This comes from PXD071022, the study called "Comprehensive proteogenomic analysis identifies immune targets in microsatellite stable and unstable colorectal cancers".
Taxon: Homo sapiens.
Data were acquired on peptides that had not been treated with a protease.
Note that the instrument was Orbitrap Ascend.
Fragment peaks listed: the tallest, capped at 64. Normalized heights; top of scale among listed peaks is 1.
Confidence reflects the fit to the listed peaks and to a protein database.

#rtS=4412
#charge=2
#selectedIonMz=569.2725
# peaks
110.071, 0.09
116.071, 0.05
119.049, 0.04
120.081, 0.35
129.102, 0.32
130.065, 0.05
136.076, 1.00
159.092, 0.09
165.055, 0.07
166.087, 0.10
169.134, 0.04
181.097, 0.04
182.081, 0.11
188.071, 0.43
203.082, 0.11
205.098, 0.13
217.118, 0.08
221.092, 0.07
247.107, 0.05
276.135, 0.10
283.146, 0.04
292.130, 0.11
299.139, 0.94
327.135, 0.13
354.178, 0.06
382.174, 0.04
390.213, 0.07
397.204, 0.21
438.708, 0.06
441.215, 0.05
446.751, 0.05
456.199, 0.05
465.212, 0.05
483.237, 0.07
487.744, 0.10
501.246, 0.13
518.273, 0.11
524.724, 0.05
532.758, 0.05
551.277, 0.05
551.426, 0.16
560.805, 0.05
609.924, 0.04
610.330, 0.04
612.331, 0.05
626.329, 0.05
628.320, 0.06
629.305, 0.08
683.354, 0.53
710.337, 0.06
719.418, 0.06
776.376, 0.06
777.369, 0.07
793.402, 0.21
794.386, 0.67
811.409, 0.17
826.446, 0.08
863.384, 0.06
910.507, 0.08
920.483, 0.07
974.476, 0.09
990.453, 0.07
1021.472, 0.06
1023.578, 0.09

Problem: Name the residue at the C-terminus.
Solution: The residue is phenylalanine (F).

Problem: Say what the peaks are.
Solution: 166.09 y1, 441.22 y3, 626.33 y5, 683.35 y6, 811.41 y7, 974.48 y8, 487.74 y8++, 327.14 b2, 276.14 y2-H2O, 794.39 y7-NH3, 299.14 a2, 292.13 int(YQ), 390.21 int(GGKF), 120.08 imm(F), 136.08 imm(Y)

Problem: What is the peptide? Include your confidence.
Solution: YYQGGKFQF - 99%

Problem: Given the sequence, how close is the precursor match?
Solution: Taking 569.2718 as the calculated m/z, the error equals +1.2 ppm.

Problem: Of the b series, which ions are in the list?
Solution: b2.